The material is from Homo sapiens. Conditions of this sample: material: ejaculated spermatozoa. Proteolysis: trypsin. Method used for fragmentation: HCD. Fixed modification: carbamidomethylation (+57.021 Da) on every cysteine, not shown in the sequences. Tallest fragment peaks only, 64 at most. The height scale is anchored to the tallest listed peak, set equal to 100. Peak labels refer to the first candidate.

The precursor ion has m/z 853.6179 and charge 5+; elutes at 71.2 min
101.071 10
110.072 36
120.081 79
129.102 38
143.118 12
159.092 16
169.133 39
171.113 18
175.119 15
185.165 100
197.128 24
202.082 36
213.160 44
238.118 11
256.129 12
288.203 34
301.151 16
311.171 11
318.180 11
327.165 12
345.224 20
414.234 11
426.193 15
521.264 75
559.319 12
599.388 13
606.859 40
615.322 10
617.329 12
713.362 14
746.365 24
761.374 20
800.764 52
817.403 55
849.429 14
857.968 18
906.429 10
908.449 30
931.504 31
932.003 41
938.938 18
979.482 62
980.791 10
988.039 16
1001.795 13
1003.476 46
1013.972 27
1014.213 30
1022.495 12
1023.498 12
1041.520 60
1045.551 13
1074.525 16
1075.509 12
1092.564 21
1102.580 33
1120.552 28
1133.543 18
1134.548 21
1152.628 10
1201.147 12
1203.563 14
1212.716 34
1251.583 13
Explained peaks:
| m/z | ion |
|---|---|
| 101.071 | immonium Q |
| 110.072 | immonium H |
| 120.081 | immonium F |
| 175.119 | y1 |
| 185.165 | a2 |
| 213.160 | b2 |
| 301.151 | SNV internal |
| 345.224 | y3 |
| 414.234 | b4 |
| 559.319 | y5 |
| 761.374 | y7 |
| 908.449 | y8 |
| 979.482 | y9 |
| 1001.795 | y26+++ |
| 1003.476 | b10-NH3 |
| 1092.564 | y10 |
Call: VLSNVESGFSLKPCALSEIGCHM(ox)NIFQHLAFSDVDVAR [highly likely, 90%]
Formula: C186H291N51O58S3; Calculated monoisotopic mass: 4263.0551 Da; Bonds covered: 10 of 37; Neutral mass: 4263.053 Da; Order not fixed by the main ion series: V1-L2, S3-N4, V5-K12, P13-H28, S32-D33, V34-D35, V36-A37